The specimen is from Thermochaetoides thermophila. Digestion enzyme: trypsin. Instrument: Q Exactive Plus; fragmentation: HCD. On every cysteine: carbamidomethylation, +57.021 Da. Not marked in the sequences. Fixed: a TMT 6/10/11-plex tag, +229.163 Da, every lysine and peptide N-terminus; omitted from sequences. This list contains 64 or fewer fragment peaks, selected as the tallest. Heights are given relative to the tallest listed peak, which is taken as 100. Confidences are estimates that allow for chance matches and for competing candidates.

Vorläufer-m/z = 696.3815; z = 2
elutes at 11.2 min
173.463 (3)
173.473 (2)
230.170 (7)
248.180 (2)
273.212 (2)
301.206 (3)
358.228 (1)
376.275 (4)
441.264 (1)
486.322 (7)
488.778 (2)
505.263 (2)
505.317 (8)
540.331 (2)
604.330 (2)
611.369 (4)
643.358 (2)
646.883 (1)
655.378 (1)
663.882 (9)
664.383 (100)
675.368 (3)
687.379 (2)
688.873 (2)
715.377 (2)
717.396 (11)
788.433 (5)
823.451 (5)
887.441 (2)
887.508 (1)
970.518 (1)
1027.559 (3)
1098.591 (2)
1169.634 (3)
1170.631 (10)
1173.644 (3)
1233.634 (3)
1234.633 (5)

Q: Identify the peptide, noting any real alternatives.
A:
1. AGM[+15.9949]VAPDEK (near certain)

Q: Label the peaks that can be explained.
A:
  230.17 tag ion
  273.21 a1+
  301.21 b1+
  358.23 b2+
  376.28 y1+
  441.26 b3-CH4SO+
  505.26 b3+
  505.32 y2+
  540.33 b4-CH4SO+
  604.33 b4+
  611.37 b5-CH4SO+
  664.38 parent-CH4SO++
  675.37 b5+
  687.38 parent-H2O++
  717.40 y4+
  788.43 y5+
  823.45 b7-CH4SO+
  887.44 b7+
  887.51 y6+
  1027.56 y8-CH4SO+

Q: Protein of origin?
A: 3-isopropylmalate dehydratase (CTHT_0030240, G0S3Q4, Chaetomium thermophilum), residues 242 to 250.

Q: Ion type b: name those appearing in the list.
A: b1, b2, b3, b4, b5 and b7.